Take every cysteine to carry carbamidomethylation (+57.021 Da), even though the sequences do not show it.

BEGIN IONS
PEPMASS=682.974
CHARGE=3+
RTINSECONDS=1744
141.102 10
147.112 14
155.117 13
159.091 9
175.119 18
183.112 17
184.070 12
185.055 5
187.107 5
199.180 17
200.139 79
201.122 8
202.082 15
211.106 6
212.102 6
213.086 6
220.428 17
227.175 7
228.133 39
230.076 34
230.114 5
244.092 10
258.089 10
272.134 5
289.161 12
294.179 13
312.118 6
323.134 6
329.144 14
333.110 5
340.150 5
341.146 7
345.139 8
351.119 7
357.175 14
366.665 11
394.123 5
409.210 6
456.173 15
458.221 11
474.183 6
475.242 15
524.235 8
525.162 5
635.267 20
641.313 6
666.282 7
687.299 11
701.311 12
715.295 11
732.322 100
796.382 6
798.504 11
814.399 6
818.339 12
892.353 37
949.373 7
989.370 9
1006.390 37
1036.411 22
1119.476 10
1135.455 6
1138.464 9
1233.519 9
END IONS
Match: NIETQDLNLNCPCWNR (99%)
Modifications: only the fixed ones
Theoretical neutral mass: 2045.9047 Da
Explained intensity: 59%
Backbone bonds with an ion: 13 of 15
Source protein: Parasitophorous vacuolar protein 2 (PF3D7_1226900, Q8I5E9)
Organism: Plasmodium falciparum
Peak annotations:
* 175.119 = y1
* 289.161 = y2
* 475.242 = y3
* 635.267 = y4
* 732.322 = y5
* 366.665 = y5++
* 892.353 = y6
* 1006.390 = y7
* 1119.476 = y8
* 1233.519 = y9
* 228.133 = b2
* 357.175 = b3
* 458.221 = b4
* 701.311 = b6
* 814.399 = b7
* 272.134 = y2-NH3
* 715.295 = y5-NH3
* 989.370 = y7-NH3
* 211.106 = b2-NH3
* 340.150 = b3-NH3
* 796.382 = b7-H2O
* 200.139 = a2
* 212.102 = TQ-H2O internal
* 230.114 = TQ internal
* 244.092 = QD internal
* 258.089 = CP internal
* 345.139 = TQD internal
* 474.183 = ETQD internal
* 159.091 = Imm-W

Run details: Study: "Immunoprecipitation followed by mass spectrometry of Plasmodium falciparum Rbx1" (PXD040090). Sample organism: Plasmodium falciparum 3D7. Experimental condition: genotype: episomal PfRbx1-myc expression; treatment: Myc-Trap immunoprecipitation; extract: anti-Myc immunoprecipitate eluate. Protease for the digest: trypsin. Fragmentation was carried out by HCD, with Q Exactive HF as the instrument.